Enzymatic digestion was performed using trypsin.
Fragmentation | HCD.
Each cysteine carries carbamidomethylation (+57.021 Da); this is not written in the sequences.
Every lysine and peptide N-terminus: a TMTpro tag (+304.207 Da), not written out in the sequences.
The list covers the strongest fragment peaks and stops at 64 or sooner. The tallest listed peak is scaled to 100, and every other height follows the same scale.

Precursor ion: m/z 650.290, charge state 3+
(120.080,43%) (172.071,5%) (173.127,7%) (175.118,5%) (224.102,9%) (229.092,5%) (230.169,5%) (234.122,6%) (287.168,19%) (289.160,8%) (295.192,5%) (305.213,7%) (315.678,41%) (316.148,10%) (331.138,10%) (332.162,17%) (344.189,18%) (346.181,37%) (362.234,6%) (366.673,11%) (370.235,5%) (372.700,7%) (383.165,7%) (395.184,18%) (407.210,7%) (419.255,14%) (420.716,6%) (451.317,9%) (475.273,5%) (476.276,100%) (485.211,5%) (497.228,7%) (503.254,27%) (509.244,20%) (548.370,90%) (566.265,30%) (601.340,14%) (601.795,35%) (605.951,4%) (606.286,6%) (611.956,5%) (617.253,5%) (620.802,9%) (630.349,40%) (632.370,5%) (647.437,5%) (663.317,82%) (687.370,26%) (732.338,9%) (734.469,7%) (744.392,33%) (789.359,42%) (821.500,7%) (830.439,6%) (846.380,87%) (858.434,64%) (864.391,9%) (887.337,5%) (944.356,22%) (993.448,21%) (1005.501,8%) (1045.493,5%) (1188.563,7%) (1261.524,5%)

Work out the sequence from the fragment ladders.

Since the precursor at m/z 650.290 has charge 3+, its neutral mass is 1947.848 Da.

Stepping through the y ions from the C-terminus, beginning from water plus a proton (19.018):
y1 175.118: +156.100 = R
y? 289.160: +114.042 = a gap consistent with N, or G + G
y? 346.181: +57.021 = G
y? 509.244: +163.063 = Y
y? 566.265: +57.021 = G
y? 663.317: +97.052 = P
y? 887.337: +224.020 = a gap that this step does not resolve
y? 944.356: +57.019 = G
The last y ion falls 1004.50 short of MH+, which corresponds to a gap that this step does not resolve

b-ion ladder, read starting at the N-terminus, from a single proton (1.007):
b1 362.234: +361.227 = G with the terminal +304.21
b2 419.255: +57.021 = G
b3 476.276: +57.021 = G
b5 630.349: +154.073 = tentatively G + P, order unknown
b6 687.370: +57.021 = G
b7 744.392: +57.022 = G
b8 858.434: +114.042 = N
b9 1005.501: +147.067 = F

That gives GGG[154.073]GGNFG[224.020]PGYG[114.042]R; these steps do not settle the rest.

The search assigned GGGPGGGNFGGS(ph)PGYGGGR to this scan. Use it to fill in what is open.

154.073: PG, 154.074 by calculation
224.020: GS(ph), 224.020 by calculation
114.042: GG, 114.043 by calculation
Total: 1947.855 Da calculated, 1947.848 Da from the precursor.

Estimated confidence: 99%
Marked peaks: 175.12 (y1), 289.16 (y3), 346.18 (y4), 509.24 (y5), 566.27 (y6), 663.32 (y7), 332.16 (y7^2), 887.34 (y9), 944.36 (y10), 362.23 (b1), 419.26 (b2), 476.28 (b3), 630.35 (b5), 687.37 (b6), 744.39 (b7), 858.43 (b8), 1005.50 (b9), 732.34 (y8-H3PO4), 366.67 (y8-H3PO4^2), 789.36 (y9-H3PO4), 395.18 (y9-H3PO4^2), 846.38 (y10-H3PO4), 993.45 (y11-H3PO4), 497.23 (y11-H3PO4^2), 1045.49 (b10-NH3), 1188.56 (b12-H3PO4), 830.44 (a8), 172.07 (int(GN)), 229.09 (int(GGN)), 383.17 (int(PGGGN)), 120.08 (immonium F), 305.21 (intact tag)